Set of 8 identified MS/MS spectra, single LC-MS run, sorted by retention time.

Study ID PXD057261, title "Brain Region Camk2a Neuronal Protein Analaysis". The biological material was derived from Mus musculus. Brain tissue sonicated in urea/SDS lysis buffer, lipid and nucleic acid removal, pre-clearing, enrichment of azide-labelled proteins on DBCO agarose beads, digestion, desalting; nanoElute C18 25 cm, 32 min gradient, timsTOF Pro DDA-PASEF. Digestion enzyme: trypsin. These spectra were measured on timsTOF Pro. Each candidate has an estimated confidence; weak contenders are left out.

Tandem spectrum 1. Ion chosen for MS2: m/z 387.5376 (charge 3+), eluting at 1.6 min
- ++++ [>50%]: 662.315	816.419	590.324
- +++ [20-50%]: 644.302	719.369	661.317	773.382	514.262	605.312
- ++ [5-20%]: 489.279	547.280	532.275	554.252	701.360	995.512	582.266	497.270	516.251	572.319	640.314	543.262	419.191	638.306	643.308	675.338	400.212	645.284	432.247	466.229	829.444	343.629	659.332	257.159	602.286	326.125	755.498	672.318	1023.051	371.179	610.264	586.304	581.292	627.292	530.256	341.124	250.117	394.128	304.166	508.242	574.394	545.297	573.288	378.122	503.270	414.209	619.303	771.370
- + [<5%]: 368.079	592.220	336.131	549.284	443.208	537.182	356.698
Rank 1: KTDPETGKER
Match confidence: near certain
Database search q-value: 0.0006
Fragment assignments: 304.17 y(2)+, 489.28 y(4)+, 590.32 y(5)+, 719.37 y(6)+, 816.42 y(7)+, 466.23 y(8)++, 672.32 b(6)+, 572.32 y(5)-H2O+, 573.29 y(5)-NH3+, 701.36 y(6)-H2O+, 508.24 y(9)-NH3++, 554.25 b(5)-NH3+

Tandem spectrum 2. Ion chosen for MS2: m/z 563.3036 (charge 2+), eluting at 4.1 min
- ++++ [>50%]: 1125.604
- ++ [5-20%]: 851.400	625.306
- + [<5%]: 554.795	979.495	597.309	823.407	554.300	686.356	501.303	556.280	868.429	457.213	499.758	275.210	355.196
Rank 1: RGNEPAPEKK
Match confidence: very likely
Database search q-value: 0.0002
Fragment assignments: 275.21 y(2)+, 501.30 y(4)+, 457.21 b(4)+, 625.31 b(6)+, 851.40 b(8)+, 979.50 b(9)+, 597.31 a(6)+, 823.41 a(8)+, 554.30 precursor-H2O++, 554.80 precursor-NH3++, 1125.60 precursor+, 355.20 int(PEK)

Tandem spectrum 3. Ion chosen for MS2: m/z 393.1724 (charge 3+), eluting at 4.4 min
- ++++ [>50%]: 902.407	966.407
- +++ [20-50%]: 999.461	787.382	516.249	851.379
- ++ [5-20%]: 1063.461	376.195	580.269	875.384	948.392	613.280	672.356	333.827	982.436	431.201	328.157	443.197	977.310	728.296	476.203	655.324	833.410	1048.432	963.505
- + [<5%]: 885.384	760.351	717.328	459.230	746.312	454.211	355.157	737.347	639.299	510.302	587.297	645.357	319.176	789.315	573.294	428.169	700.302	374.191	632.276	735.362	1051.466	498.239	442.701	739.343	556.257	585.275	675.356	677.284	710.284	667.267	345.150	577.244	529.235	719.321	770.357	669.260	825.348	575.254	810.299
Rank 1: GGPDDRGM(ox)GGSR
Match confidence: very likely
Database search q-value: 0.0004
Fragment assignments: 319.18 y(3)+, 376.20 y(4)+, 851.38 y(8)+, 966.41 y(9)+, 1063.46 y(10)+, 355.16 y(10)+++, 459.23 y(5)-CH4SO+, 672.36 y(7)-CH4SO+, 719.32 y(7)-NH3+, 787.38 y(8)-CH4SO+, 902.41 y(9)-CH4SO+, 948.39 y(9)-H2O+, 999.46 y(10)-CH4SO+

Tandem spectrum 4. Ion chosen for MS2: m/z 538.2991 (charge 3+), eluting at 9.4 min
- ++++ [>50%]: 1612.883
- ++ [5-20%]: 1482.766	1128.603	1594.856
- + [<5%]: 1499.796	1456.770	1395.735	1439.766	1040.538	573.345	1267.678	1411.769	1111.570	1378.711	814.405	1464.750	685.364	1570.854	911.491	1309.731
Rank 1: LSQRPTVEELRER
Match confidence: very likely
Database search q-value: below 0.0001
Fragment assignments: 573.35 y(4)+, 1128.60 y(9)+, 1499.80 y(12)+, 911.49 b(8)+, 1040.54 b(9)+, 1309.73 b(11)+, 685.36 y(5)-NH3+, 814.41 y(6)-NH3+, 1111.57 y(9)-NH3+, 1267.68 y(10)-NH3+, 1395.74 y(11)-NH3+, 1482.77 y(12)-NH3+, 1612.88 precursor+

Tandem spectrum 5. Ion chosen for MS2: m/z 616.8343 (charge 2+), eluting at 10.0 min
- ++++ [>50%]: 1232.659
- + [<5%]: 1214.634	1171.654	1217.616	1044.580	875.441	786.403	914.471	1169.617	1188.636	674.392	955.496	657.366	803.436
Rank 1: STLQEIETRR
Match confidence: very likely
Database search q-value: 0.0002
Fragment assignments: 674.39 y(5)+, 803.44 y(6)+, 1044.58 y(8)+, 657.37 y(5)-NH3+, 786.40 y(6)-NH3+, 914.47 y(7)-NH3+, 1232.66 precursor+

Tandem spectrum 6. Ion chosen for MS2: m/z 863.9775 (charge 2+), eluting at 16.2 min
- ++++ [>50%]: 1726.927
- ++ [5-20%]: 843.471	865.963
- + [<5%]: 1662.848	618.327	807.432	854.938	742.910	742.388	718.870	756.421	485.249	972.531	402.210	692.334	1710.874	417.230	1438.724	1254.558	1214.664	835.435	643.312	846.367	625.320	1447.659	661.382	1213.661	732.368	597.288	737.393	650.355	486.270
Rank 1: IESIAELQPKPYNPK
Match confidence: near certain
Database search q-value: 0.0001
Fragment assignments: 618.33 y(5)+, 843.47 y(7)+, 486.27 y(8)++, 1213.66 y(10)+, 742.91 y(13)++, 807.43 y(14)++, 756.42 b(7)+, 742.39 b(13)++, 625.32 b(6)-H2O+, 1214.66 y(10)+ isotope

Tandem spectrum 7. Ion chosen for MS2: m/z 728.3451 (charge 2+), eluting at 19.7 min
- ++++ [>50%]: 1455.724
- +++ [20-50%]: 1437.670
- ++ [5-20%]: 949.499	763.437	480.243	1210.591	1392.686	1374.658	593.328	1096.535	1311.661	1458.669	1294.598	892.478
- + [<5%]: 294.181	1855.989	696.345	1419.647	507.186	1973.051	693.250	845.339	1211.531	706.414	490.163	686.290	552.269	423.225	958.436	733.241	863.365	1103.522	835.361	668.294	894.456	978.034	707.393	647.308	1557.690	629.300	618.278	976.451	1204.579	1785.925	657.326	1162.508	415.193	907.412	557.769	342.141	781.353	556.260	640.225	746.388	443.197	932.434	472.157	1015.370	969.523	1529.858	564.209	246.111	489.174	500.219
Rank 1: SGTNM(ox)GEGLLGEFK
Match confidence: near certain
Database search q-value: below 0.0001
Fragment assignments: 294.18 y(2)+, 423.23 y(3)+, 480.24 y(4)+, 593.33 y(5)+, 706.41 y(6)+, 763.44 y(7)+, 892.48 y(8)+, 949.50 y(9)+, 1096.54 y(10)+, 1210.59 y(11)+, 246.11 b(3)+, 507.19 b(5)+, 564.21 b(6)+, 693.25 b(7)+, 863.37 b(9)+, 976.45 b(10)+, 1162.51 b(12)+, 1294.60 y(12)-NH3+, 647.31 y(12)-H2O++, 342.14 b(4)-H2O+, 489.17 b(5)-H2O+, 490.16 b(5)-NH3+, 733.24 b(8)-NH3+, 845.34 b(9)-H2O+, 958.44 b(10)-H2O+, 835.36 a(9)+, 696.35 precursor-CH4SO++

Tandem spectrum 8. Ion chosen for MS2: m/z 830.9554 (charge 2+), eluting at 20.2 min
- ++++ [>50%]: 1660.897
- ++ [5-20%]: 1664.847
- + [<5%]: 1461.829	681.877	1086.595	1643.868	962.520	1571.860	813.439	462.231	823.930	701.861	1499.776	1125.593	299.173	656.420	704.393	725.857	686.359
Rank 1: AQVYLC(cam)NRPLWLK
Match confidence: very likely
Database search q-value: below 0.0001
Fragment assignments: 656.42 y(5)+, 1086.60 y(8)+, 681.88 y(10)++, 1461.83 y(11)+, 299.17 b(3)+, 462.23 b(4)+